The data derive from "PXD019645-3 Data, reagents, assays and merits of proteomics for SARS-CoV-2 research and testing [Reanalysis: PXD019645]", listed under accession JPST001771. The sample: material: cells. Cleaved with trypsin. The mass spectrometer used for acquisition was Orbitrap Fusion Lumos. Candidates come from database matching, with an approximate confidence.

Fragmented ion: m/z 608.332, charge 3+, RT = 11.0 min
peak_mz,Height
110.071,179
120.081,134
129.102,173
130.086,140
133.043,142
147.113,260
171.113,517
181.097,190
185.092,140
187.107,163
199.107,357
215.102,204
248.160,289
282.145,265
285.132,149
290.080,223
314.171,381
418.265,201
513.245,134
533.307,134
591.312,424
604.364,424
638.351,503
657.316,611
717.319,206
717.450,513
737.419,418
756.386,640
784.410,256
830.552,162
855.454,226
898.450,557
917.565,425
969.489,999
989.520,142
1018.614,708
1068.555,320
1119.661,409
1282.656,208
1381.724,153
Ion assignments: 147.113 [y1] | 533.307 [y4] | 784.410 [y7] | 898.450 [y8] | 969.489 [y9] | 1068.555 [y10] | 1282.656 [y12] | 1381.724 [y13] | 129.102 [y1-18] | 130.086 [y1-17] | 638.351 [b6-18] | 737.419 [b7-18] | 314.171 [internal-VVD] | 110.071 [Imm-H]
ID: QTLVVDVVANGGHTWVK (0.99)
Theoretical neutral mass: 1821.9737 Da; Intensity explained: 37%; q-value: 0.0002; Order not shown by the fragments: Q1-V4, D6-V7, G11-H13, T14-V16